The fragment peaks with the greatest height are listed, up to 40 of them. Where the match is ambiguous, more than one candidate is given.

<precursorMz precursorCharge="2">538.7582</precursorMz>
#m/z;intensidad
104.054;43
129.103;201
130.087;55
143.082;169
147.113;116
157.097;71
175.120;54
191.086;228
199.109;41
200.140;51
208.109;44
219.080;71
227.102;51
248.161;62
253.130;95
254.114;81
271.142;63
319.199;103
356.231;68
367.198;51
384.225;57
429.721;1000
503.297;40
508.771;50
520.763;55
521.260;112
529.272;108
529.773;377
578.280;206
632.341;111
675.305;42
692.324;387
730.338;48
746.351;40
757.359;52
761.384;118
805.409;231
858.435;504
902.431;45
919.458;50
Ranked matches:
- SMPEEAREK (confidence 99%)
Modified residues: none; Chemical formula: C43H73N13O17S; Calculated mass: 1075.4968 Da; Error: +4.7 ppm; Share of listed intensity explained: 48%; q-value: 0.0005; From protein: Lon protease (lon, Q72CE6); Species: Nitratidesulfovibrio vulgaris
Peak labels:
- 104.054: imm(M)
- 129.103: y1-H2O
- 130.087: y1-NH3
- 147.113: y1
- 191.086: a2
- 199.109: int PE-CO
- 219.080: b2
- 227.102: int PE
- 429.721: y7++
- 503.297: y4
- 632.341: y5
- 761.384: y6
- 858.435: y7

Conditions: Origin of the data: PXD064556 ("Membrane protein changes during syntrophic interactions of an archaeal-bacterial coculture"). The study covers Nitratidesulfovibrio vulgaris str. Hildenborough and Methanococcus maripaludis S2. Experimental condition: material: whole cells; medium: CCMA medium, anaerobic, 37 °C; time: stationary phase. The proteins had been digested by trypsin. MS instrument: Orbitrap Exploris 480 | fragmentation: HCD.